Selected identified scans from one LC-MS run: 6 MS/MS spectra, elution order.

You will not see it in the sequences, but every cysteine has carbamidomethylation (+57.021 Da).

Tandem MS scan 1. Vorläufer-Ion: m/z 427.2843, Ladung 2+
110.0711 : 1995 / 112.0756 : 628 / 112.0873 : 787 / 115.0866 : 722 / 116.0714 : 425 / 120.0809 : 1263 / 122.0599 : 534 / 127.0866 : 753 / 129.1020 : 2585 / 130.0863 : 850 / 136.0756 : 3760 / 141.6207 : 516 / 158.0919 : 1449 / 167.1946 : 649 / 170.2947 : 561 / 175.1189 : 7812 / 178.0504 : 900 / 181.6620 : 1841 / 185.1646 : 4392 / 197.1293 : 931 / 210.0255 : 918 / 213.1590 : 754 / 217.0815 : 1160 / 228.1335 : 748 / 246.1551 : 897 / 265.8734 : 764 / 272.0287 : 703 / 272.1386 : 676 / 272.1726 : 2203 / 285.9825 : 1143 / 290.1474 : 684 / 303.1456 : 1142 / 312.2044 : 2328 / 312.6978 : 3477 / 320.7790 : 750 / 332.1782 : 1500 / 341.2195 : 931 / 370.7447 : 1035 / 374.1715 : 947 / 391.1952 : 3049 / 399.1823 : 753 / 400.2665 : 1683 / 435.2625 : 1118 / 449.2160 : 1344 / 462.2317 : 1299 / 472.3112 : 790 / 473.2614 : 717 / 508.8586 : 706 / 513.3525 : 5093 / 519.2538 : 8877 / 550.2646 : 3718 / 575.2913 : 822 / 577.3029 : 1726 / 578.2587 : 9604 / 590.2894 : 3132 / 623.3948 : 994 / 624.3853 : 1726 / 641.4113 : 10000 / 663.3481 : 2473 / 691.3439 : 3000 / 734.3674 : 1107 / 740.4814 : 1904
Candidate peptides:
1. LVKIGPAR, probability 0.90
Error: -0.6 ppm
Annotated peaks:
112.0873: R-NH3 immonium
158.0919: y1-NH3
175.1189: y1
185.1646: a2
213.1590: b2
246.1551: y2
312.6978: y6-NH3++
370.7447: y7++
624.3853: y6-NH3
641.4113: y6
740.4814: y7
Apparently also in the isolation window: YREELAGATDR, charge 3, m/z 427.55; its peaks: y2 290.1474, y3 391.1952, b3 449.2160, y4 462.2317, y5 519.2538, b4 578.2587, y6 590.2894, b5 691.3439

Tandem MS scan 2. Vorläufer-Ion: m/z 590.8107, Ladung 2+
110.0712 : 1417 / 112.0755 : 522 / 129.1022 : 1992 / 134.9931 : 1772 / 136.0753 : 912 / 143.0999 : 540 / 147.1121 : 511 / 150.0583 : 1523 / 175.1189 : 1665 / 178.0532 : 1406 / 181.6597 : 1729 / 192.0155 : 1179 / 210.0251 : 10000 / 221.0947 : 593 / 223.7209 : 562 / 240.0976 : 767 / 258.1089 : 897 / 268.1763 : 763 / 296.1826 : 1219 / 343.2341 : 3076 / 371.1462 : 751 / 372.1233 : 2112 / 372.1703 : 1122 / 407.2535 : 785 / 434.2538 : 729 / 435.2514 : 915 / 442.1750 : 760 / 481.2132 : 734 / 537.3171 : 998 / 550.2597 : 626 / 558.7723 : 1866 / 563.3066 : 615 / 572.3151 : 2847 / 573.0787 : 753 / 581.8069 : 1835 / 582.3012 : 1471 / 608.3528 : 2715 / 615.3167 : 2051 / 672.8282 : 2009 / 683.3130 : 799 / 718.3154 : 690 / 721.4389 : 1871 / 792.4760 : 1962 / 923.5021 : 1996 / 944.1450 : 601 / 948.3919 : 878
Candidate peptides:
1. QEMALAGHPVK, probability 0.99
Error: -0.2 ppm
Annotated peaks:
110.0712: H immonium
129.1022: y1-H2O
147.1121: y1
240.0976: b2-H2O
258.1089: b2
343.2341: y3
372.1233: b3-NH3
442.1750: b4-H2O
537.3171: y5
581.8069: precursor-H2O++
582.3012: precursor-NH3++
608.3528: y6
683.3130: b7-H2O
721.4389: y7
792.4760: y8
923.5021: y9

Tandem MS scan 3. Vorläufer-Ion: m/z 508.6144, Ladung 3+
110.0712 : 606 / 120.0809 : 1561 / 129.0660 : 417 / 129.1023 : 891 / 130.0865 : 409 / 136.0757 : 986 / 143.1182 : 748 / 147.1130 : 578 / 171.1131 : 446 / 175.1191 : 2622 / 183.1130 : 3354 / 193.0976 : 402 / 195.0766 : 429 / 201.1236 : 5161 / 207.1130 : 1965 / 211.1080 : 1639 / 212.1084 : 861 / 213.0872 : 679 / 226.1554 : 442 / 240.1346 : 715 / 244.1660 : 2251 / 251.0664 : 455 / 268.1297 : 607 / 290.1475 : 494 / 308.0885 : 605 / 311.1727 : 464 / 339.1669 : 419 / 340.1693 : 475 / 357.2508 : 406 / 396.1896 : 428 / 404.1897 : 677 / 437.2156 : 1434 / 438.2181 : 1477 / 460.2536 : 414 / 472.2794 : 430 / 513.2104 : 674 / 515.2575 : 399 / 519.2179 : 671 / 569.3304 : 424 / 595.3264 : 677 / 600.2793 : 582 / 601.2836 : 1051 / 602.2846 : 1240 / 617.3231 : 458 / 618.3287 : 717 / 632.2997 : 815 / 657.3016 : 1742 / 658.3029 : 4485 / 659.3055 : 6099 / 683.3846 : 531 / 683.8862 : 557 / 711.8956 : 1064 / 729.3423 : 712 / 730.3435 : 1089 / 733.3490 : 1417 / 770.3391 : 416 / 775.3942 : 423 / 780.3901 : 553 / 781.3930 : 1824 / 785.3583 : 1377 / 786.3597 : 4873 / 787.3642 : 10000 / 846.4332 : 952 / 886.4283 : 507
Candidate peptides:
1. TGGNTVRPLLAGPDR, probability 0.90
Error: -0.1 ppm
Annotated peaks:
175.1191: y1
290.1475: y2
515.2575: y5
683.3846: y13++
683.8862: y13++ M+1
711.8956: y14++
Apparently also in the isolation window: AVLTLDGGDR, charge 2, m/z 508.77; its peaks: b2 171.1131, y4 404.1897, y5 519.2179, y6 632.2997, y7 733.3490, y8 846.4332

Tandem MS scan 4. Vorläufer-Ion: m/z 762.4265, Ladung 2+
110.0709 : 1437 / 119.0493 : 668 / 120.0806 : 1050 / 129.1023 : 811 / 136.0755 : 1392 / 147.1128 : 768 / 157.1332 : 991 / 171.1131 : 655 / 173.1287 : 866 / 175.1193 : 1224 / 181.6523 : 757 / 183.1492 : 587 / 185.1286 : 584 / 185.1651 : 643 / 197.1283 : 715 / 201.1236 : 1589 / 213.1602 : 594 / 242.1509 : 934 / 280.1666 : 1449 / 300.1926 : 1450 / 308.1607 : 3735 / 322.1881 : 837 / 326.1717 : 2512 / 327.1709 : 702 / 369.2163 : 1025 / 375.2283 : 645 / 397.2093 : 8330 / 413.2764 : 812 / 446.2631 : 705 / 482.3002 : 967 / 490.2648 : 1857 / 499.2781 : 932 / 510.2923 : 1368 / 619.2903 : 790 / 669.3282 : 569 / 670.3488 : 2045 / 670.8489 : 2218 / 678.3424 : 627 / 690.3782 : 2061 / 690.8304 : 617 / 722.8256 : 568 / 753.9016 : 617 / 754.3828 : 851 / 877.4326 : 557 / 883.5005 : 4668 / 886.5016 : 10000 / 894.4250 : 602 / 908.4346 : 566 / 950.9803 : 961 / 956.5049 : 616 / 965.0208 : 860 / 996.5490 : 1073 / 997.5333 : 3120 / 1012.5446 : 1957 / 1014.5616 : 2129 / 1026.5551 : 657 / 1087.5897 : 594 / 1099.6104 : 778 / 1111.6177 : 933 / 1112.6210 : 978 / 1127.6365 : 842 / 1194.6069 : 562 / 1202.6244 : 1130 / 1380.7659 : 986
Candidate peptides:
1. [-17.0265]-QTLAIQPVSIGSAGAK, probability 0.90
Error: +1.9 ppm
Annotated peaks:
129.1023: y1-H2O
147.1128: y1
157.1332: int. LA-CO
171.1131: int. IG
185.1286: int. LA
197.1283: int. PV
201.1236: y2-NH3
242.1509: int. IQ
300.1926: int. VSI
308.1607: b3-H2O
326.1717: b3
369.2163: a4
397.2093: b4
482.3002: a5
490.2648: y6
510.2923: b5
690.3782: y8
886.5016: y10
996.5490: y11-H2O
997.5333: y11-NH3
1014.5616: y11
1127.6365: y12

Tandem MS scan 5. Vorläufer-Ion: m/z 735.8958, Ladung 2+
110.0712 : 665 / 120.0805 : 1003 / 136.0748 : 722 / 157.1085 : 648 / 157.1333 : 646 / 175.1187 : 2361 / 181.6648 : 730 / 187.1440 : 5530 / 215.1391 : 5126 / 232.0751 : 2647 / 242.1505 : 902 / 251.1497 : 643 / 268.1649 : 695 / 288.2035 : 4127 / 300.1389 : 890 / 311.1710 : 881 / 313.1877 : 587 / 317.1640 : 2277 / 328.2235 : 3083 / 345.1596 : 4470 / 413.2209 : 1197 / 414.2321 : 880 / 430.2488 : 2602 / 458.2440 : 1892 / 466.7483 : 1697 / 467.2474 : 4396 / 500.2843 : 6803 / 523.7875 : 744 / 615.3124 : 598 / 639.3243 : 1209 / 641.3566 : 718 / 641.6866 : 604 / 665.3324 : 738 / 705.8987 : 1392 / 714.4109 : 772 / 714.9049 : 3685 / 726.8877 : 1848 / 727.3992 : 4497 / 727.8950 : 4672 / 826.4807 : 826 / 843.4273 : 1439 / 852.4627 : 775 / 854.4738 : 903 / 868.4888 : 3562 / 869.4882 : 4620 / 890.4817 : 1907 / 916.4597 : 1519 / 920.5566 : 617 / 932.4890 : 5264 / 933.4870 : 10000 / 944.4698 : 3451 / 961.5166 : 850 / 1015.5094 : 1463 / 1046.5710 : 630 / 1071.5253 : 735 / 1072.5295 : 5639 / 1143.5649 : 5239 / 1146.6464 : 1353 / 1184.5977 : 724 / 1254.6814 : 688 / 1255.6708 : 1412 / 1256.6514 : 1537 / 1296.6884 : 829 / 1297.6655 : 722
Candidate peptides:
1. TLLAGATDLDPDLR, probability 0.99
Error: +3.0 ppm
Annotated peaks:
157.1085: y1-H2O
175.1187: y1
187.1440: a2
215.1391: b2
242.1505: int. LAG
288.2035: y2
313.1877: int. LAGA
328.2235: b3
500.2843: y4
615.3124: y5
726.8877: precursor-H2O++
843.4273: y7
944.4698: y8
1015.5094: y9
1072.5295: y10
1143.5649: y11
1256.6514: y12

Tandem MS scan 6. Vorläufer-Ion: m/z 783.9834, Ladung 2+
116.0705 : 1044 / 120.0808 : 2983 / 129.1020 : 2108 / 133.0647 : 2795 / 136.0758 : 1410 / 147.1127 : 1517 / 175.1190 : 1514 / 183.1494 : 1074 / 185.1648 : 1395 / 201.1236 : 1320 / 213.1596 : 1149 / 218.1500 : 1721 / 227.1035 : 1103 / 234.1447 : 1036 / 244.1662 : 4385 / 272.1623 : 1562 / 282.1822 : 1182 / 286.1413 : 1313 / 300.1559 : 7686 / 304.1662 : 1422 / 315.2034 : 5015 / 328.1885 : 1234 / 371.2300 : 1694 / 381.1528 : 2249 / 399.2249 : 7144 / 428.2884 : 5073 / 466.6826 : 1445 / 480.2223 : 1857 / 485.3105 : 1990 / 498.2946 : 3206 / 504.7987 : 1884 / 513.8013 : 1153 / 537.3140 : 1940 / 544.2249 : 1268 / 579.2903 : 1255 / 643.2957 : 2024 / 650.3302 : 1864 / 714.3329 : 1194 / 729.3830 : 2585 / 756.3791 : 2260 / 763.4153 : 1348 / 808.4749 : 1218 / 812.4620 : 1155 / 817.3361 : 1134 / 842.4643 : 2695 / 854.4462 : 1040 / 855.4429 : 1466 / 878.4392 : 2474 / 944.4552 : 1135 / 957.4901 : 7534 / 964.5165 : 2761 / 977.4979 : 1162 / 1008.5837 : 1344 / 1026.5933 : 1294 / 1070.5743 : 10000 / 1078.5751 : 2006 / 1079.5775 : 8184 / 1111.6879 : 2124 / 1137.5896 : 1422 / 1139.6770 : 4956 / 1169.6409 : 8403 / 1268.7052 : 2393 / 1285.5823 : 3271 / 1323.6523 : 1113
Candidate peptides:
1. RATIEQLLTIPLAK, probability 0.90
Error: +1.1 ppm
Annotated peaks:
129.1020: y1-H2O
147.1127: y1
201.1236: y2-NH3
218.1500: y2
428.2884: y4
504.7987: b9-H2O++
513.8013: b9++
812.4620: b7
1008.5837: b9-H2O
1026.5933: b9
1111.6879: a10
1139.6770: b10
Apparently also in the isolation window: ADIVVLDIEDAVAPK, charge 2, m/z 784.43; its peaks: y2 244.1662, b3 300.1559, y3 315.2034, b4 399.2249, y5 485.3105, b5 498.2946, y8 842.4643, y9 957.4901, y10 1070.5743, y11 1169.6409, y12 1268.7052

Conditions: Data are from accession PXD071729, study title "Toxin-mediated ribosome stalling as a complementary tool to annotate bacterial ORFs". Sample source (organism): Mycobacterium tuberculosis H37Rv. The proteins underwent trypsin digestion. The peptides were measured on Orbitrap Eclipse.